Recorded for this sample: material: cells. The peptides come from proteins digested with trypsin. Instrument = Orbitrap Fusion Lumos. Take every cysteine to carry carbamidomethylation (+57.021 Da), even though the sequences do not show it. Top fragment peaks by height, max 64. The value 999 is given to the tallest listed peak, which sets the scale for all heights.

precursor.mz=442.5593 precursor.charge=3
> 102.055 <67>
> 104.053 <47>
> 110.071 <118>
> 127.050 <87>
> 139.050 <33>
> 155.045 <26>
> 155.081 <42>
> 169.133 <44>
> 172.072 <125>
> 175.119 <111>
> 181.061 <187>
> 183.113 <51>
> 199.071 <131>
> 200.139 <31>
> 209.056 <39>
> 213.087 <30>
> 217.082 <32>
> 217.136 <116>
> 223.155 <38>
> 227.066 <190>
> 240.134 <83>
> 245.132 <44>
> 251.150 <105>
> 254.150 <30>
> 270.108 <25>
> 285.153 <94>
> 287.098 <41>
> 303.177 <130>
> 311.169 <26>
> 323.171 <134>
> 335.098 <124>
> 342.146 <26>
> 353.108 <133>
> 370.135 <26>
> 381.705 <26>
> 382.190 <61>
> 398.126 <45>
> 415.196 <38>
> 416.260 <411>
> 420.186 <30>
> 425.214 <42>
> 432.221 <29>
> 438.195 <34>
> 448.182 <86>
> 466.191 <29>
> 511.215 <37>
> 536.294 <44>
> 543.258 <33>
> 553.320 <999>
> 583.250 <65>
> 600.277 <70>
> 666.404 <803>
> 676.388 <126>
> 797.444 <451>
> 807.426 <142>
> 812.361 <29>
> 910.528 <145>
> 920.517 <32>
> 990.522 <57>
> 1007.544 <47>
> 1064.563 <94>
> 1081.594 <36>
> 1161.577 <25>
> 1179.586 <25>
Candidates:
* EDGNLMLHLQR - 0.99
Modified residues: none; Mass error: +0.2 ppm; Explained intensity: 67%; Bonds covered: 8 of 10; Residues whose order the peaks leave open: E1-D2, G3-N4
Marked peaks:
- 175.119: y1
- 303.177: y2
- 416.260: y3
- 553.320: y4
- 666.404: y5
- 797.444: y6
- 910.528: y7
- 1081.594: y9
- 536.294: y4-NH3
- 1007.544: y8-NH3
- 1064.563: y9-NH3
- 1179.586: y10-NH3
- 227.066: b2-H2O
- 398.126: b4-H2O
- 511.215: b5-H2O
- 102.055: a1
- 217.082: a2
- 172.072: GN internal
- 217.136: LM-CO internal
- 223.155: LH-CO internal
- 245.132: LM internal
- 251.150: LH internal
- 285.153: GNL internal
- 287.098: DGN internal
- 382.190: MLH internal
- 104.053: imm. M
- 110.071: imm. H